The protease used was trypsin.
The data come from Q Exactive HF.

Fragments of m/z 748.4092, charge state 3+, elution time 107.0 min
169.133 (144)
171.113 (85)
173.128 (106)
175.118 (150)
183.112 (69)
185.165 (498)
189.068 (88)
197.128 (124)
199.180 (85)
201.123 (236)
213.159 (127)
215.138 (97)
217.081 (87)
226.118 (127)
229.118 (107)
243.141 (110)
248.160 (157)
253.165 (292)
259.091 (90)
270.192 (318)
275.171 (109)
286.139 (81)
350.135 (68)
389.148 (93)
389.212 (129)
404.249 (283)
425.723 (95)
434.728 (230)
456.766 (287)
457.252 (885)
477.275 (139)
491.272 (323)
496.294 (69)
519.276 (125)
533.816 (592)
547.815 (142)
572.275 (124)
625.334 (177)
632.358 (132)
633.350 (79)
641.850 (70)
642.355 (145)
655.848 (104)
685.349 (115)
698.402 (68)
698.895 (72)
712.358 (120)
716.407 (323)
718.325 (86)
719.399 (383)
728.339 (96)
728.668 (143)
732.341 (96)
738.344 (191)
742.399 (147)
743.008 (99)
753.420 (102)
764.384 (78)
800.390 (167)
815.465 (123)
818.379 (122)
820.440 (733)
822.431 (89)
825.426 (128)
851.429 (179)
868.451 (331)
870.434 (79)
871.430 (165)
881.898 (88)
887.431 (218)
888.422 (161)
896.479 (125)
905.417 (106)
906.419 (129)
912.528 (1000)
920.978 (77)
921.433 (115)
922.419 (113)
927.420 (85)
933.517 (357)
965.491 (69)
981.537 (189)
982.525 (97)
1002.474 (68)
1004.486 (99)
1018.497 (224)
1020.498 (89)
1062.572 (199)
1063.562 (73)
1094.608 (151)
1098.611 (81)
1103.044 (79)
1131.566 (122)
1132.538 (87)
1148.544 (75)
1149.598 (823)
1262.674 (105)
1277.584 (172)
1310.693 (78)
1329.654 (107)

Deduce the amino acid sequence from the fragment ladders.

Charge 3+ and m/z 748.4092 put the neutral mass of the precursor at 2242.206 Da.

For the y series, read from the C-terminus and start from water plus a proton (19.018):
y2 248.160: +229.142 = a gap, perhaps K + T
y 404.249: +156.089 = a gap, perhaps R, or G + V
y 519.276: +115.027 = D
y 632.358: +113.082 = L/I
y 719.399: +87.041 = S
y 820.440: +101.041 = T
y 933.517: +113.077 = L/I
y 1062.572: +129.055 = E
y 1149.598: +87.026 = S
y 1262.674: +113.076 = L/I
Whole peptide (MH+) minus the last y ion: 980.54 = residues not identified by this step

The b ions, taken from the N-terminus, build up from a proton (1.007):
b2 270.192: +269.185 = a gap, perhaps L/I + R
b4 496.294: +226.102 = a gap, perhaps E + P
b5 625.334: +129.040 = E
b6 753.420: +128.086 = K
b7 868.451: +115.031 = D
b8 981.537: +113.086 = L/I
b9 1094.608: +113.071 = L/I
b11 1310.693: +216.085 = a gap, perhaps D + T, or E + S

Together the steps give [269.185 Da][226.102 Da]EKDLLSELTSLD[156.089 Da][229.142 Da], with each open stretch written as its mass. L is written for L/I.

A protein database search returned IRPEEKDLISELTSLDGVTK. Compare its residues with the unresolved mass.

269.185: IR, 269.185 by calculation
226.102: PE, 226.095 by calculation
156.089: GV, 156.090 by calculation
229.142: TK, 229.143 by calculation
Calculated mass 2242.206 Da; observed 2242.206 Da.

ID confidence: 99%
Ion assignments: 248.160: y2; 404.249: y4; 519.276: y5; 632.358: y6; 719.399: y7; 820.440: y8; 933.517: y9; 1062.572: y10; 1149.598: y11; 1262.674: y12; 270.192: b2; 496.294: b4; 625.334: b5; 753.420: b6; 868.451: b7; 434.728: b7^2; 981.537: b8; 491.272: b8^2; 1094.608: b9; 547.815: b9^2; 1310.693: b11; 655.848: b11^2; 253.165: b2-NH3; 175.118: b3-H2O^2; 851.429: b7-NH3; 425.723: b7-H2O^2; 742.399: precursor-H2O^3; 286.139: int. LDG